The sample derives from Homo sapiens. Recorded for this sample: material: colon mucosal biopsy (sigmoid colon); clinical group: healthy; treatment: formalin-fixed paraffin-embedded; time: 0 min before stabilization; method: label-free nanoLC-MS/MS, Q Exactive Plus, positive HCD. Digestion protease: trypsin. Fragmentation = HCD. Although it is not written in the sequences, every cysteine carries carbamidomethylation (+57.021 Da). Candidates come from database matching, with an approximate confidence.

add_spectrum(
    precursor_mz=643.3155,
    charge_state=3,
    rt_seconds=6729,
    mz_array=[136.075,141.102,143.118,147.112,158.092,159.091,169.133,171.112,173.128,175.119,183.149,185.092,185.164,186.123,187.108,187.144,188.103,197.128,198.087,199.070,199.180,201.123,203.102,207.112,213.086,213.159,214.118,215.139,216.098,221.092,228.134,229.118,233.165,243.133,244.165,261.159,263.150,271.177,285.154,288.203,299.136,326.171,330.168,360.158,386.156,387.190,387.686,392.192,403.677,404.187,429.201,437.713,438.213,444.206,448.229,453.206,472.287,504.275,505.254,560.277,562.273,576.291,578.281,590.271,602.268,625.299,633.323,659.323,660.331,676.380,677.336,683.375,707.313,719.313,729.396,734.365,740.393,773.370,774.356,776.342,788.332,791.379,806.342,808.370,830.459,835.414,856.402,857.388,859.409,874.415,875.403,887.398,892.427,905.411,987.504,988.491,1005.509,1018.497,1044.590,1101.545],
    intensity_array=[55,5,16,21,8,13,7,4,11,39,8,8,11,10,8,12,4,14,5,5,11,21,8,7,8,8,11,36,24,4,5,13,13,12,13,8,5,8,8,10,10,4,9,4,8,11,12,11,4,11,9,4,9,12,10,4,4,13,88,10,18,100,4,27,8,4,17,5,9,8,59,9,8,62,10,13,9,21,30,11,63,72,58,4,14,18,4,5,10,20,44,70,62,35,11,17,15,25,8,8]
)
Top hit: [Acetyl]-HIEWESVLTNTAGCLR
Est. probability: 0.99
Formula: C83H130N24O27S
Mass error: -0.6 ppm
Matched intensity: 59%
Protein match: Catenin delta-1 (CTNND1, O60716)
Residues: 520-535
Explained peaks: 158.09: y1-NH3, 159.09: imm. W, 175.12: y1, 185.16: VL-CO internal, 187.11: SV internal, 187.14: LT-CO internal, 188.10: TN-CO internal, 197.13: LT-H2O internal, 198.09: TN-H2O internal, 213.16: VL internal, 215.14: LT internal, 216.10: TN internal, 243.13: IE internal, 271.18: y2-NH3, 288.20: y2, 330.17: y6-H2O(2+), 360.16: b5-H2O(2+), 387.19: y7-H2O(2+), 403.68: b6-H2O(2+), 404.19: b3-H2O, 437.71: y8-H2O(2+), 448.23: y3, 453.21: b7-H2O(2+), 505.25: y4, 560.28: b9-H2O(2+), 576.29: y5, 590.27: b4-H2O, 659.32: y6-H2O, 677.34: y6, 719.31: b5-H2O, 773.37: y7-H2O, 774.36: y7-NH3, 791.38: y7, 806.34: b6-H2O, 874.42: y8-H2O, 875.40: y8-NH3, 892.43: y8, 905.41: b7-H2O, 987.50: y9-H2O, 988.49: y9-NH3, 1005.51: y9, 1018.50: b8-H2O